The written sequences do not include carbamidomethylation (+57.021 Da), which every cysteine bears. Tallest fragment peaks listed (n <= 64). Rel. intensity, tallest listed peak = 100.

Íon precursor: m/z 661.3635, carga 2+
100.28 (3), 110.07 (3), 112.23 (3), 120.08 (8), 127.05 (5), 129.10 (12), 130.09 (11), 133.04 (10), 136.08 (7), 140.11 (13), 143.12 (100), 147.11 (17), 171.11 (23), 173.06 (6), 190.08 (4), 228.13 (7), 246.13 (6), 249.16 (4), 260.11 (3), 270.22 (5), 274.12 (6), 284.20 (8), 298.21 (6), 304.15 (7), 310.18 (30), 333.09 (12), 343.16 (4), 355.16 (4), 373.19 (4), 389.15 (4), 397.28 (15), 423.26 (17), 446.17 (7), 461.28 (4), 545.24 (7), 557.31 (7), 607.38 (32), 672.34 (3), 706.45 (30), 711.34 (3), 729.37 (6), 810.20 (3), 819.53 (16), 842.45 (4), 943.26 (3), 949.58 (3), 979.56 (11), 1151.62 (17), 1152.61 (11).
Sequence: GLGDCLVK[Propionyl]IYK - 0.90
Modifications: propionylation on K8 | Formula: C60H100N14O17S | Mass error: +1.0 ppm | Matched intensity: 81% | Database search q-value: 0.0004 | From protein: ADP/ATP translocase 2 (Slc25a5, P51881) | Residues: 156-166 | Neutral mass: 1320.712 Da
Matched peaks:
143.12	a2
607.38	y4
706.45	y5
310.18	y2
171.11	b2
147.11	y1
423.26	y3
1151.62	y9
819.53	y6
397.28	internal LVK[Propionyl]
333.09	internal GDC
129.10	y1-H2O
130.09	y1-NH3
979.56	y7
133.04	immonium C(cam)
284.20	internal VK[Propionyl]
136.08	immonium Y
228.13	b3
446.17	internal LGDC
557.31	internal CLVK[Propionyl]
274.12	internal CL
246.13	internal CL-CO
298.21	internal K[Propionyl]I
173.06	internal GD
270.22	internal K[Propionyl]I-CO
461.28	internal K[Propionyl]IY
343.16	b4
373.19	internal CLV
389.15	internal DCL

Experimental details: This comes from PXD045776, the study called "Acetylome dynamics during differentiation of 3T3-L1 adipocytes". The sample was obtained from Mus musculus. Conditions of this sample: strain: 3T3-L1; material: differentiating adipocyte cells; extract: acetyl-lysine peptide immunoaffinity enrichment. Protein cleavage by trypsin. Analysis was carried out on Q Exactive HF.